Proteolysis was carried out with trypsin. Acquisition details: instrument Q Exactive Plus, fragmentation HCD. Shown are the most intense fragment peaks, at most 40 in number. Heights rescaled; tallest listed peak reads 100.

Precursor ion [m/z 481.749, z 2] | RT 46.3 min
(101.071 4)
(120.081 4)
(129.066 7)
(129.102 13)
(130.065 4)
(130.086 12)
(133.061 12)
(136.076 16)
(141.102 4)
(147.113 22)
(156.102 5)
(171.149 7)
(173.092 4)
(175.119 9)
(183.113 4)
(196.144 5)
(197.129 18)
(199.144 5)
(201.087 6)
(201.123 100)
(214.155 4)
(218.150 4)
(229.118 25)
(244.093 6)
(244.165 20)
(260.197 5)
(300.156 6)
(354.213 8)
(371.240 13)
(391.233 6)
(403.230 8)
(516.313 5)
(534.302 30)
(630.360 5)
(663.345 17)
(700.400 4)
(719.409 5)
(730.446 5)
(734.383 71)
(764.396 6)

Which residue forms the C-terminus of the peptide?
R (arginine).

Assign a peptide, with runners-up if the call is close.
DIAEYPVR
Posterior probability: 99%

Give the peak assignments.
201.123: a2, 734.383: y6, 534.302: y4, 229.118: b2, 197.129: internal-PV, 663.345: y5, 136.076: imm(Y), 371.240: y3, 175.119: y1, 354.213: y3-NH3, 201.087: internal-AE, 300.156: b3, 173.092: internal-AE-CO

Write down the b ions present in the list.
b2 and b3.

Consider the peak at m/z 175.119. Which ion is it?
What appears at m/z 175.119 is y1, namely the last residue (R), charge 1+.